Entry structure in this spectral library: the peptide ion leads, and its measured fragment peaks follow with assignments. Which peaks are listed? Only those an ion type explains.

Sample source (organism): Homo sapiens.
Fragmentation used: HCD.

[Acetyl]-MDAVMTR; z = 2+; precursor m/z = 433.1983
• 692.339 → 100 (y_6)
• 407.207 → 68 (y_3)
• 506.277 → 61 (y_4)
• 289.085 → 47 (b_2)
• 577.313 → 45 (y_5)
• 174.058 → 42 (b_1)
• 146.063 → 39 (a_1)
• 175.119 → 28 (y_1)
• 360.123 → 15 (b_3)
• 259.140 → 13 (y_2-NH3)
• 159.076 → 12 (int(DA-CO))
• 276.166 → 12 (y_2)
• 187.071 → 10 (int(DA))
• 158.093 → 9 (y_1-NH3)
• 390.181 → 5 (y_3-NH3)
• 286.140 → 5 (int(DAV))
• 332.127 → 4 (a_3)
• 233.096 → 4 (int(MT))
• 488.265 → 3 (y_4-H2O)
• 253.641 → 3 (y_4²⁺)
Reliability: 99%